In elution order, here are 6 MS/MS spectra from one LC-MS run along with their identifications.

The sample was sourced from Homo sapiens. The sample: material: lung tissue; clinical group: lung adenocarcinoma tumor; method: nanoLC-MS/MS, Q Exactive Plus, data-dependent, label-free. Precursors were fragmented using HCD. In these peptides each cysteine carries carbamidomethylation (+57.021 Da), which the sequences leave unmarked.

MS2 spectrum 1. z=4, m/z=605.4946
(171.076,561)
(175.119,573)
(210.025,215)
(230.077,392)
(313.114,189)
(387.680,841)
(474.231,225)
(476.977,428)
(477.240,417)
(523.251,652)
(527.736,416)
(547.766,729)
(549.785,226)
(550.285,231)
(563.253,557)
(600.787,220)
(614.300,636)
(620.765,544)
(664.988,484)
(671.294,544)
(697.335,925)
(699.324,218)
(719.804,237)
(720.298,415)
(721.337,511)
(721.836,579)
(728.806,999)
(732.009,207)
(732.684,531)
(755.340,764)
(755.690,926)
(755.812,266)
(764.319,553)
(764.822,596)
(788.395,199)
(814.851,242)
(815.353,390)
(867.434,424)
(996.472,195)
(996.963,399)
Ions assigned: 175.119 y1; 230.077 b2; 313.114 b3-H2O; 477.240 y4; 527.736 y9²⁺; 563.253 y10²⁺; 614.300 y5; 620.765 y11²⁺; 671.294 y12²⁺; 719.804 y13-H2O²⁺; 720.298 y13-NH3²⁺; 728.806 y13²⁺; 755.812 y14-NH3²⁺; 764.319 y14²⁺; 764.822 y14²⁺ iso1; 814.851 y15²⁺; 815.353 y15²⁺ iso1
Proposed peptide: DNTESDQTADTDASESHHSTNR as its M+1 isotope
Estimated confidence: fairly confident
Calculated mass: 2416.9599 Da | Bonds covered: 11 of 21 | Source protein: RNA-binding protein FXR1 (FXR1, P51114) | Species: Homo sapiens | Neutral mass: 2417.949 Da (M+1 peak)

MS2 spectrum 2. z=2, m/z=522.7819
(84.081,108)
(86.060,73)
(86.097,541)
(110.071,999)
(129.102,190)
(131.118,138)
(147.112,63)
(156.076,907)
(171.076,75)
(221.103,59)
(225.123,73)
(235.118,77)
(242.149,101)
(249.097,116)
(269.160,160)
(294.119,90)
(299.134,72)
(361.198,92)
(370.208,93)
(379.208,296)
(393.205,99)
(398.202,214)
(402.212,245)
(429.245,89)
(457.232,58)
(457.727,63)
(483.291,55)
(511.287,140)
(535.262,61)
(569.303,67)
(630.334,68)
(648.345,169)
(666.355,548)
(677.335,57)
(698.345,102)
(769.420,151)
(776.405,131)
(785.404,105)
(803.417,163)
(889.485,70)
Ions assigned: 86.097 L/I immonium; 110.071 H immonium; 156.076 y1; 225.123 b2-NH3; 235.118 int. HP; 242.149 b2; 269.160 y2; 299.134 int. PSN; 361.198 b3-H2O; 379.208 b3; 393.205 y7-H2O²⁺; 398.202 int. PSNV; 402.212 y7²⁺; 457.232 y8-H2O²⁺; 457.727 y8-NH3²⁺; 511.287 int. PSNVL; 569.303 y5; 648.345 y6-H2O; 666.355 y6; 677.335 b6; 776.405 b7; 785.404 y7-H2O; 803.417 y7; 889.485 b8
Proposed peptide: IQHPSNVLH
Estimated confidence: confident
Calculated mass: 1043.5512 Da | Bonds covered: 6 of 8 | Source protein: Heterogeneous nuclear ribonucleoprotein L (HNRNPL, P14866) | Species: Homo sapiens | Neutral mass: 1043.549 Da

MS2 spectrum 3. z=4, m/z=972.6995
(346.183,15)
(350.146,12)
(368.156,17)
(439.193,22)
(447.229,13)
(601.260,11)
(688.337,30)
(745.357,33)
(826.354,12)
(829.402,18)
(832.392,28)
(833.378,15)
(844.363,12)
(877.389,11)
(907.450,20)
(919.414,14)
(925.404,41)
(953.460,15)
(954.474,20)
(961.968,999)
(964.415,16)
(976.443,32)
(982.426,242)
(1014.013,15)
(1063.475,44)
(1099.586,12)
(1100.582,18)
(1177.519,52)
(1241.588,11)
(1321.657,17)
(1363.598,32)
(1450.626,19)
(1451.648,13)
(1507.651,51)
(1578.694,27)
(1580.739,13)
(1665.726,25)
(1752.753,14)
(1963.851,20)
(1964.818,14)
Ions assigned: 346.183 y3; 447.229 y4; 688.337 y7; 745.357 y8; 832.392 y9; 919.414 y10; 925.404 y20²⁺; 976.443 y11; 982.426 y21²⁺; 1063.475 y12; 1177.519 y13; 1363.598 y14; 1450.626 y15; 1507.651 y16; 1578.694 y17; 1665.726 y18; 1752.753 y19; 1963.851 y21
Proposed peptide: ITRGGSTSYGTGSETESPRNPSSAGSWNSGSSGPGSTGNR
Estimated confidence: fairly confident
Calculated mass: 3886.7339 Da | Bonds covered: 17 of 39 | Source protein: Fibrinogen alpha chain (FGA, P02671) | Species: Homo sapiens | Neutral mass: 3886.769 Da

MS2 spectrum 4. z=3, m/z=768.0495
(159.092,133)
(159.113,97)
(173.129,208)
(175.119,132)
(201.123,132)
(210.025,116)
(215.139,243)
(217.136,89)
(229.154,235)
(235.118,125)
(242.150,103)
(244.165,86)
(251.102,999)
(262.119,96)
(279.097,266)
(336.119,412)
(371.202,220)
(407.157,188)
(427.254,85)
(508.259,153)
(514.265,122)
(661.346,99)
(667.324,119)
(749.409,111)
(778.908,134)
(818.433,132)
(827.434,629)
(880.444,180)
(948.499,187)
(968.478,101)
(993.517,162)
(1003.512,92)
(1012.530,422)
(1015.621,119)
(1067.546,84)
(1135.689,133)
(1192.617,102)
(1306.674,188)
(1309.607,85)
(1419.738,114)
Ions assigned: 235.118 int. PH; 242.150 int. QI; 251.102 a2; 279.097 b2; 336.119 b3; 371.202 y3; 407.157 b4; 508.259 y4; 749.409 y6; 778.908 y13²⁺; 818.433 y14-H2O²⁺; 827.434 y14²⁺; 880.444 y7; 948.499 y16²⁺; 993.517 y8; 1003.512 y18-H2O²⁺; 1012.530 y18²⁺; 1192.617 y10; 1306.674 y11; 1309.607 b12; 1419.738 y12
Proposed peptide: DYGALEPHINAQIMQLHHSK
Estimated confidence: confident
Calculated mass: 2301.1324 Da | Bonds covered: 13 of 19 | Source protein: Superoxide dismutase [Mn], mitochondrial (SOD2, P04179) | Species: Homo sapiens | Neutral mass: 2301.127 Da

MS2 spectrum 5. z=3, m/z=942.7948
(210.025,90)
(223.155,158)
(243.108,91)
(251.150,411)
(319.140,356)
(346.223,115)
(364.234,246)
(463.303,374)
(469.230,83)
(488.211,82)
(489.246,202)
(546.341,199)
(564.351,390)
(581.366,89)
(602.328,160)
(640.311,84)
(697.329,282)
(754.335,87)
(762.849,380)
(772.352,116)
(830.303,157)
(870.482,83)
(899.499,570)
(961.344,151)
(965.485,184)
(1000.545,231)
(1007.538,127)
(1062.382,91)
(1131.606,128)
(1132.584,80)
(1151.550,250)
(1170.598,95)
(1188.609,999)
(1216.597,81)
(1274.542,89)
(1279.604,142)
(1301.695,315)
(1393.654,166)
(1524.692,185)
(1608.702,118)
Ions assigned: 223.155 a2; 243.108 int. QN; 251.150 b2; 319.140 y2; 346.223 b3-H2O; 364.234 b3; 463.303 b4; 489.246 y4; 546.341 b5-H2O; 564.351 b5; 581.366 int. PTVIAV; 602.328 y5; 640.311 b12²⁺; 697.329 b13²⁺; 754.335 b14-NH3²⁺; 762.849 b14²⁺; 899.499 y8; 965.485 b9; 1000.545 y9; 1151.550 b11; 1170.598 y11-H2O; 1188.609 y11; 1279.604 b12; 1301.695 y12; 1393.654 b13; 1524.692 b14
Proposed peptide: HLIVTPSGCGEQNMIGMTPTVIAVHY as its M+1 isotope
Estimated confidence: fairly confident
Calculated mass: 2824.3710 Da | Bonds covered: 15 of 25 | Source protein: Complement C3 (C3, P01024) | Species: Homo sapiens | Neutral mass: 2825.363 Da (M+1 peak)

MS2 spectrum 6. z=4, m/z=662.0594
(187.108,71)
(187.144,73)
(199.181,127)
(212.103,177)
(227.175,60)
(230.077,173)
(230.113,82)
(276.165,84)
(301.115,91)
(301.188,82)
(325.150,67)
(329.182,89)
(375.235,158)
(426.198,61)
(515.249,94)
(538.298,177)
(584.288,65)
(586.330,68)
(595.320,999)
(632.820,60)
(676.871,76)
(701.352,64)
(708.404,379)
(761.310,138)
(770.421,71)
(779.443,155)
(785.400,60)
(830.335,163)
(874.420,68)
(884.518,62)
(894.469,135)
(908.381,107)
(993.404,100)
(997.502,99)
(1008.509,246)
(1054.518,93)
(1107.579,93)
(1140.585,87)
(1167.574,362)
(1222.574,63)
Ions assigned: 212.103 b3-H2O; 230.077 int. ND; 230.113 b3; 276.165 y2; 301.115 int. NDA; 301.188 a4; 329.182 b4; 375.235 y3; 426.198 b5-H2O; 515.249 b6; 538.298 y4; 595.320 y5; 708.404 y6; 761.310 b8; 779.443 y7; 894.469 y8; 908.381 b9; 1008.509 y9; 1107.579 y10
Proposed peptide: ASAVDAMDFINDATDVNDALGYVTR as its M+1 isotope
Estimated confidence: fairly confident
Calculated mass: 2643.2123 Da | Bonds covered: 14 of 24 | Source protein: Collagen alpha-1(VI) chain (COL6A1, P12109) | Species: Homo sapiens | Neutral mass: 2644.208 Da (M+1 peak)